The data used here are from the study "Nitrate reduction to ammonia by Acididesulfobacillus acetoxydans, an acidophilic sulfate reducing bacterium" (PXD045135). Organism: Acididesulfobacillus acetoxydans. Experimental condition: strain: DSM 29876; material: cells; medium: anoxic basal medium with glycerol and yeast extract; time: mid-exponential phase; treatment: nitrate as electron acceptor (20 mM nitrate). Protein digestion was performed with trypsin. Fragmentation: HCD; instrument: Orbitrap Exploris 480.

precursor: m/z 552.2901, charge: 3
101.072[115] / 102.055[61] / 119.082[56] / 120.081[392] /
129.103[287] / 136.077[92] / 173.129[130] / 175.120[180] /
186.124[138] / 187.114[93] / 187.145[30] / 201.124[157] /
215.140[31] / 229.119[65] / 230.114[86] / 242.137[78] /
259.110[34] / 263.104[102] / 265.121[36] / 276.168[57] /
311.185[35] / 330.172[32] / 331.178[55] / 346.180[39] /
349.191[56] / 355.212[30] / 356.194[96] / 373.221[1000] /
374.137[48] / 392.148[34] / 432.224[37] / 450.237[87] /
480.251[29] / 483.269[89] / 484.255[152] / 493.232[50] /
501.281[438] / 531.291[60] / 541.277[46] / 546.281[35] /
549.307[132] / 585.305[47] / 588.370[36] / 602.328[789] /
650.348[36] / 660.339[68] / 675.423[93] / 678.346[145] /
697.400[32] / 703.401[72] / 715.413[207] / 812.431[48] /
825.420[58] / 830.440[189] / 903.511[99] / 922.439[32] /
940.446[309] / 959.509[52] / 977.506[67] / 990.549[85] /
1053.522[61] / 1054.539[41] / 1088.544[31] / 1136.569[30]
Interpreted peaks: y1 = 175.120, y2 = 276.168, y3 = 373.221, y3²⁺ = 187.114, y4 = 501.281, y5 = 602.328, y6 = 715.413, y7 = 830.440, y8 = 977.506, b2 = 186.124, b3 = 349.191, b4 = 450.237, b5 = 549.307, b6 = 678.346, b7 = 825.420, b8 = 940.446, b9 = 1053.522, y3-H2O = 355.212, y3-NH3 = 356.194, y4-H2O = 483.269, y4-NH3 = 484.255, y4-H2O²⁺ = 242.137, y5-NH3 = 585.305, y6-H2O = 697.400, y7-H2O = 812.431, y8-H2O²⁺ = 480.251, y9-H2O = 1088.544, b3-H2O = 331.178, b4-H2O = 432.224, b5-H2O = 531.291, b6-H2O = 660.339, b8-H2O = 922.439, b10-H2O = 1136.569, precursor-H2O³⁺ = 546.281, internal TV-CO = 173.129, internal LT-CO = 187.145, internal TV = 201.124, internal LT = 215.140, internal VE = 229.119, internal TQ = 230.114, internal FD = 263.104, internal YT = 265.121, internal EFD-H2O = 374.137, internal EFD = 392.148, internal YTVE = 493.232, Imm-Q = 101.072, Imm-E = 102.055, Imm-F = 120.081, Imm-Y = 136.077
Top candidate: GKYTVEFDLTQPTR
ID confidence: confident
Alternatives: none
Modified residues: none | Chemical formula: C74H115N19O24 | Monoisotopic mass: 1653.8362 Da | Mass error: +7.4 ppm | Share of listed intensity explained: 86% | Bond coverage: 12 of 13 | Protein: Heme-binding protein A (DEACI_2838, A0A8S0Y3K4) | Organism: Acididesulfobacillus acetoxydans | Measured neutral mass: 1653.848 Da